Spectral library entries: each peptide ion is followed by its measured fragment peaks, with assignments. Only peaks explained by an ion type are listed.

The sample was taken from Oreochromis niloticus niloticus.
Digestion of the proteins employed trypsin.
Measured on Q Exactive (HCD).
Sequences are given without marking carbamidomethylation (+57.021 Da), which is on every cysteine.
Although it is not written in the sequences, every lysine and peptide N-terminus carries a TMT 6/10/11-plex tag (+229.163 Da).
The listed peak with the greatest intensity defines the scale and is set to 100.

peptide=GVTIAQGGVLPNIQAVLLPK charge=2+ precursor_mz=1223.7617
184.108=2 <int. PN-28>,
200.103=3 <int. AQ>,
212.102=16 <int. PN>,
230.170=21 <whole tag>,
287.191=5 <b1>,
299.171=4 <int. QAV>,
313.187=2 <int. IAQ>,
325.186=13 <int. LPN>,
358.265=6 <a2>,
376.275=13 <y1>,
386.259=11 <b2>,
412.255=2 <int. IQAV>,
438.271=2 <int. LPNI>,
453.245=12 <int. PNIQ>,
459.312=2 <a3>,
469.296=2 <b3-18>,
473.328=100 <y2>,
487.307=19 <b3>,
524.282=11 <int. PNIQA>,
572.396=5 <a4>,
582.380=3 <b4-18>,
586.412=17 <y3>,
600.391=19 <b4>,
623.351=7 <int. PNIQAV>,
671.428=17 <b5>,
699.496=10 <y4>,
771.491=2 <a6>,
798.563=3 <y5>,
799.487=15 <b6>,
856.508=6 <b7>,
869.602=3 <y6>,
913.529=15 <b8>,
984.602=7 <a9>,
997.660=2 <y7>,
1012.597=30 <b9>,
1097.688=2 <a10>,
1125.681=46 <b10>,
1321.841=6 <y10>,
1336.777=3 <b12>,
1449.861=4 <b13>,
1577.922=2 <b14>,
1748.029=2 <b16>,
1861.105=2 <b17>
Chance of being right: 0.99

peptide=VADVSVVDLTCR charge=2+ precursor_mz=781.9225
112.087=5 <R-17 immonium>,
133.043=6 <C(cam) immonium>,
158.092=4 <y1-17>,
175.119=24 <y1>,
230.170=100 <whole tag>,
301.243=14 <a1>,
318.122=4 <y2-17>,
329.238=17 <b1>,
400.274=4 <b2>,
419.169=3 <y3-17>,
515.303=15 <b3>,
549.281=20 <y4>,
614.377=5 <b4>,
701.403=5 <b5>,
800.473=5 <b6>,
949.467=3 <y8>,
1014.564=9 <b8>,
1048.543=9 <y9>,
1234.608=5 <y11>
Chance of being right: 0.99

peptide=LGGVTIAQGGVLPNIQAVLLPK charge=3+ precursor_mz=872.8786
101.071=5 <Q immonium>,
171.113=2 <int. AV>,
184.108=4 <int. PN-28>,
186.087=3 <int. QG>,
200.103=7 <int. AQ>,
212.103=35 <int. PN>,
230.170=20 <whole tag>,
242.150=3 <int. IQ>,
243.109=3 <int. QGG>,
299.171=4 <int. QAV>,
313.187=4 <int. IAQ>,
315.259=3 <a1>,
325.187=20 <int. LPN>,
343.254=5 <b1>,
376.275=19 <y1>,
412.254=2 <int. IQAV>,
453.245=11 <int. PNIQ>,
457.297=2 <b3>,
473.328=100 <y2>,
524.283=10 <int. PNIQA>,
556.366=6 <b4>,
586.412=19 <y3>,
623.351=5 <int. PNIQAV>,
639.402=4 <b5-18>,
657.414=13 <b5>,
699.497=15 <y4>,
752.487=3 <b6-18>,
770.498=16 <b6>,
798.565=7 <y5>,
841.534=12 <b7>,
869.603=6 <y6>,
969.592=8 <b8>,
997.665=3 <y7>,
1026.613=3 <b9>,
1083.635=14 <b10>,
1154.710=4 <a11>,
1182.704=20 <b11>,
1295.788=25 <b12>,
1321.841=3 <y10>
Chance of being right: 0.99